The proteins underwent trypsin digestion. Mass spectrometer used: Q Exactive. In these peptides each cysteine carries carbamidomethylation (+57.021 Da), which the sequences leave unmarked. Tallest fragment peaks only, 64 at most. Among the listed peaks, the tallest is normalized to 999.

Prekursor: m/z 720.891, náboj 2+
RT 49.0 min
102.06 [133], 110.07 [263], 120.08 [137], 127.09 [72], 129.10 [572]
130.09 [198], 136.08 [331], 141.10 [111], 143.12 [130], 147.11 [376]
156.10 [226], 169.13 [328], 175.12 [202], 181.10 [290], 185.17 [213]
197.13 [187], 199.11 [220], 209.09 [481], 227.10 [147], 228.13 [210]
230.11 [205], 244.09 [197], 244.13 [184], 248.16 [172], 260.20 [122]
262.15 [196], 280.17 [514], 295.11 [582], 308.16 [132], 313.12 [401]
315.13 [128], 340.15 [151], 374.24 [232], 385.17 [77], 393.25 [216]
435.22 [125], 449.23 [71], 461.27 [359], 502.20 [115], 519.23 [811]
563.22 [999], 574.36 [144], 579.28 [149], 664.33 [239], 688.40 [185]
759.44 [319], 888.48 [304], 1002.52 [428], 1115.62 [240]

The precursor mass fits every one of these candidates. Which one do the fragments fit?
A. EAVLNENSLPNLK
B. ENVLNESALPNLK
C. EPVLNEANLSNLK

C = EPVLNEANLSNLK.

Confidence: 99%
Peak labels:
* 102.06 = a1
* 129.10 = y1-18
* 130.09 = y1-17
* 147.11 = y1
* 199.11 = a2
* 209.09 = b2-18
* 227.10 = b2
* 260.20 = y2
* 308.16 = b3-18
* 315.13 = int(NEA)
* 374.24 = y3
* 461.27 = y4
* 574.36 = y5
* 664.33 = b6-18
* 688.40 = y6
* 759.44 = y7
* 888.48 = y8
* 1002.52 = y9
* 1115.62 = y10